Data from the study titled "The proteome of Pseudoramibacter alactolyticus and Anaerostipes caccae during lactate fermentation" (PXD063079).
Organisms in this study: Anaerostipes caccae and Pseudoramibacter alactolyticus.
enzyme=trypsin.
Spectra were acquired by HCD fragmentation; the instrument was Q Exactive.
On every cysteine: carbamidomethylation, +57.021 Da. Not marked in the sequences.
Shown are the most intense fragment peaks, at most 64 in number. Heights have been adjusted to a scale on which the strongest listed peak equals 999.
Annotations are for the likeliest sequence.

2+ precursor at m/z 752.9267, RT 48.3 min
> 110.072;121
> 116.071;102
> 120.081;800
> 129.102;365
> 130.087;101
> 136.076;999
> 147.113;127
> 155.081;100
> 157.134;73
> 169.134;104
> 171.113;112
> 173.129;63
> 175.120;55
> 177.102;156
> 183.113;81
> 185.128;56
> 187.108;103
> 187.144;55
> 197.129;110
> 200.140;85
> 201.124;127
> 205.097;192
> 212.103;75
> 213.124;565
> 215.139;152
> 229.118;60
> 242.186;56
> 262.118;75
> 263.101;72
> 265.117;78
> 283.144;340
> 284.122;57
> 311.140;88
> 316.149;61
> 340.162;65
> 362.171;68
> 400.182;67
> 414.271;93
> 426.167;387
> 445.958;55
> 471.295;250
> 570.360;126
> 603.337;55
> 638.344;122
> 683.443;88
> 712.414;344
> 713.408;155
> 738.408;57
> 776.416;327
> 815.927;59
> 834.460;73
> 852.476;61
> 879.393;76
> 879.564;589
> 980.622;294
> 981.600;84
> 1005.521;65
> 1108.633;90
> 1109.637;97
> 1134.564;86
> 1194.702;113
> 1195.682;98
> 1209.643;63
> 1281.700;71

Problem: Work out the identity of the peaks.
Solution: y1 (147.11), y4 (414.27), y5 (471.30), y6 (570.36), y7 (683.44), y9 (879.56), y10 (980.62), y12 (1194.70), b2 (311.14), b3 (426.17), y1-H2O (129.10), y1-NH3 (130.09), y2-H2O (242.19), a2 (283.14), internal GP (155.08), internal PV-CO (169.13), internal GI (171.11), internal VT-CO (173.13), internal VT-H2O (183.11), internal PV (197.13), internal VT (201.12), internal GPG (212.10), internal FD (263.10), internal DVT (316.15), internal FDV (362.17), imm. F (120.08), imm. Y (136.08)

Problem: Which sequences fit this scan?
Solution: YFDVTPVIVGPGIK
Confidence: 99%